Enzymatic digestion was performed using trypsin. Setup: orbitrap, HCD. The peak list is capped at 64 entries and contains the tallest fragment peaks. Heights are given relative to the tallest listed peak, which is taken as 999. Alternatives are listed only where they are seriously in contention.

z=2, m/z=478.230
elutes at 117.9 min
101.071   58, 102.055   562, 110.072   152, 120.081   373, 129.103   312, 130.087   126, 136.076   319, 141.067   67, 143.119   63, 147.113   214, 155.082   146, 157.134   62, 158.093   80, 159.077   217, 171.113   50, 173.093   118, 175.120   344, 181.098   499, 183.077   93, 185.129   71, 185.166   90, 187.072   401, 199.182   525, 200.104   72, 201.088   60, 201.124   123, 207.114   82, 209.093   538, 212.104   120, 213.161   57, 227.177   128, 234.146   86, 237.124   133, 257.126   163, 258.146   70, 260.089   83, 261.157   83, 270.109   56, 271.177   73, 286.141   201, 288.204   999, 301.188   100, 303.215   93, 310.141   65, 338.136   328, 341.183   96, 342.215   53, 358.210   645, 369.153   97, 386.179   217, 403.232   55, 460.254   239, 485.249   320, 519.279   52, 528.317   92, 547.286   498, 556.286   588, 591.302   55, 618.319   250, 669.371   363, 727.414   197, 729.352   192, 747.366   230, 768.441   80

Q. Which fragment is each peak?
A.
- immonium Q, 101.071
- immonium E, 102.055
- y1-NH3, 158.093
- y1, 175.120
- a2, 181.098
- b2, 209.093
- internal SGD, 260.089
- y2-NH3, 271.177
- internal GDI, 286.141
- y2, 288.204
- a3, 310.141
- b3, 338.136
- y3, 403.232
- y4, 460.254
- y5, 547.286
- y6, 618.319
- y7-H2O, 729.352
- y7, 747.366

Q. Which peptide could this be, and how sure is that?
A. (-17.03)-QPEASGDIR
Reliability: near certain, 99%
Close rivals: none in contention

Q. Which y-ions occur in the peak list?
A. y1, y2, y3, y4, y5, y6 and y7.